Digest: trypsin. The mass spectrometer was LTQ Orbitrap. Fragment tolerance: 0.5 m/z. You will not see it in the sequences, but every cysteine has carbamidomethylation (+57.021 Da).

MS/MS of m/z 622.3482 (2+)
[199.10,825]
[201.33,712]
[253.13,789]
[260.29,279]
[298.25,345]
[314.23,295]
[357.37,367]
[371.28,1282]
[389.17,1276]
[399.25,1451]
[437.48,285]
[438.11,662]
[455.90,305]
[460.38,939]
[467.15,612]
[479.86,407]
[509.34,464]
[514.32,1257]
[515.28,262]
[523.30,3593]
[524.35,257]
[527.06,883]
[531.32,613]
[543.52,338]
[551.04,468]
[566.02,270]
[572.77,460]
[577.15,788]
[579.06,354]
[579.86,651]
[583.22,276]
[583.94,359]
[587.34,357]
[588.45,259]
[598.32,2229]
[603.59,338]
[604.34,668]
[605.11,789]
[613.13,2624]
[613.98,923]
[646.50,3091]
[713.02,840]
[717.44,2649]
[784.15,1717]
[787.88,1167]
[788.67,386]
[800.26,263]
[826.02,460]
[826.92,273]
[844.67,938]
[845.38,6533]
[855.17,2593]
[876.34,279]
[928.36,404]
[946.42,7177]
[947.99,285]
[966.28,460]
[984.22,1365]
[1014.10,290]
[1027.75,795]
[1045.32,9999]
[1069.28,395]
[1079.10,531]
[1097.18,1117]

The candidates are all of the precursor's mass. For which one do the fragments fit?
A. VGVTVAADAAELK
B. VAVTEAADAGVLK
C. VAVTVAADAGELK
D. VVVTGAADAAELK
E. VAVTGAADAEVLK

D (VVVTGAADAAELK). Matched b and y fragment ions: 17 for A, 6 for B, 8 for C, 23 for D and 6 for E.

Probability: 99%
Labelled peaks: 199.10 b2, 260.29 y2, 298.25 b3, 371.28 a4 or y3-H2O, 389.17 y3, 399.25 b4, 438.11 b5-H2O, 460.38 y4, 509.34 b6-H2O, 514.32 y5-NH3 or y11-H2O++, 523.30 y11++, 527.06 b6, 531.32 y5, 572.77 y12++, 598.32 b7, 613.13 precursor-H2O++, 646.50 y6, 717.44 y7, 784.15 b9, 845.38 y9, 855.17 b10, 928.36 y10-H2O, 946.42 y10, 966.28 b11-H2O, 984.22 b11, 1045.32 y11